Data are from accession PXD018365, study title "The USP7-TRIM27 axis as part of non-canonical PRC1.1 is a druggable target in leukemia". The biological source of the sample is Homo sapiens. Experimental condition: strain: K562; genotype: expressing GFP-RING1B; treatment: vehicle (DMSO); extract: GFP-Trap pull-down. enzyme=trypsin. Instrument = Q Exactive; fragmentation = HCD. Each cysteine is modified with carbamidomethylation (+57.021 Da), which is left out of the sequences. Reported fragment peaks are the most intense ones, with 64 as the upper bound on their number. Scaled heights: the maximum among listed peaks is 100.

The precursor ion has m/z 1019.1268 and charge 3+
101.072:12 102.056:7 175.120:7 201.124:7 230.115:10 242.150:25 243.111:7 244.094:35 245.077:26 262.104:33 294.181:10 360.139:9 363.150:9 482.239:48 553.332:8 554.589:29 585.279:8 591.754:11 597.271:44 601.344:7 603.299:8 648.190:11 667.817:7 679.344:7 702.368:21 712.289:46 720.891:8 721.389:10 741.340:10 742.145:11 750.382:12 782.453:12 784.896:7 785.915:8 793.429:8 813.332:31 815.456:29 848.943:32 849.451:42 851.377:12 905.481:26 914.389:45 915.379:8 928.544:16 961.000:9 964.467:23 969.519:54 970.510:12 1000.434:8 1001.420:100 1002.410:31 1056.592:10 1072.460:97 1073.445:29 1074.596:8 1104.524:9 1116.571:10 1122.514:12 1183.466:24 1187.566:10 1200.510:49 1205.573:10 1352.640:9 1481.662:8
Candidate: EALDIHAVDGTTEESSSLQASTTN[+0.9840]DSGYR [99%]
Modifications: deamidation on N24
Monoisotopic mass: 3054.3538 Da
Mass error: +1.6 ppm
Intensity explained: 60%
Bond coverage: 15 of 28
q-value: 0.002
Protein: MAX gene-associated protein (MGA, Q8IWI9)
Residues: 672-700
Taxon: Homo sapiens
Residues whose order the peaks leave open: E1-H6, G10-E13, S15-L18, S26-Y28
What each peak is: 175.120: y_1 +R | 482.239: y_4 +SGY | 597.271: y_5 +D | 712.289: y_6 +N[+0.9840] | 813.332: y_7 +T | 914.389: y_8 +T | 1001.420: y_9 +S | 1072.460: y_10 +A | 1200.510: y_11 +Q | 679.344: b_6 | 750.382: b_7 +A | 849.451: b_8 +V | 964.467: b_9 +D | 1352.640: b_13 | 1481.662: b_14 +E | 741.340: b_14++ | 1183.466: y_11-NH3 | 591.754: y_11-H2O++ | 1104.524: b_11-H2O | 1205.573: b_12-H2O | 603.299: b_12-H2O++ | 667.817: b_13-H2O++ | 102.056: a_1 | 201.124: int. SL | 242.150: int. LQ | 244.094: int. SSS-H2O | 262.104: int. SSS | 360.139: int. TEE | 101.072: immonium Q